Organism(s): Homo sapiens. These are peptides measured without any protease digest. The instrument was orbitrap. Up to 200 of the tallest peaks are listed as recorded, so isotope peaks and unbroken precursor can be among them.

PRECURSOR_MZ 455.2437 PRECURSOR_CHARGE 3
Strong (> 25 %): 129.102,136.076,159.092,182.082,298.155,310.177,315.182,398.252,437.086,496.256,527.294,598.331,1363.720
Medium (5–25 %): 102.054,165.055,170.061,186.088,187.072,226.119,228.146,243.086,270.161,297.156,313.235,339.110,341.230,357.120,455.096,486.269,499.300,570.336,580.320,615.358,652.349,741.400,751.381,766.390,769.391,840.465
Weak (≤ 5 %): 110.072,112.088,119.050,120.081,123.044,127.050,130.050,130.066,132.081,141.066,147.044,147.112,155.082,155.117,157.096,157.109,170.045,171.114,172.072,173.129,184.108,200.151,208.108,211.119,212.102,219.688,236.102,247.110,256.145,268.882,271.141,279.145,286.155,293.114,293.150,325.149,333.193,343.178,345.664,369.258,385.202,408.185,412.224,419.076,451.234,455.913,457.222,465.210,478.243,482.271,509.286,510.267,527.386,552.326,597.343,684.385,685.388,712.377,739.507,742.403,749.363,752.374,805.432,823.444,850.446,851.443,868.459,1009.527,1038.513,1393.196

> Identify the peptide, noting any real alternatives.
RALGEANGVWKY
How sure: 99%

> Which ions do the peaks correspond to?
102.054 immonium E, 112.088 immonium R-NH3, 129.102 int(GV-CO), 136.076 immonium Y, 157.096 int(GV), 159.092 immonium W, 171.114 int(LG), 172.072 int(NG), 182.082 y_1, 186.088 int(AN), 187.072 int(GE), 200.151 a_2, 211.119 b_2-NH3, 228.146 b_2, 271.141 int(NGV), 286.155 int(VW), 293.150 y_2-NH3, 310.177 y_2, 313.235 a_3, 315.182 int(WK), 341.230 b_3, 343.178 int(GVW), 385.202 b_8(2+), 398.252 b_4, 457.222 int(NGVW), 478.243 y_3-H2O, 496.256 y_3, 499.300 a_5, 509.286 b_5-H2O, 510.267 b_5-NH3, 527.294 b_5, 570.336 a_6, 580.320 b_6-H2O, 598.331 b_6, 652.349 y_5, 712.377 b_7, 741.400 a_8, 742.403 a_8 13C, 749.363 y_6-NH3, 751.381 b_8-H2O, 752.374 b_8-NH3, 766.390 y_6, 769.391 b_8, 840.465 a_9, 850.446 b_9-H2O, 851.443 b_9-NH3, 868.459 b_9, 1363.720 precursor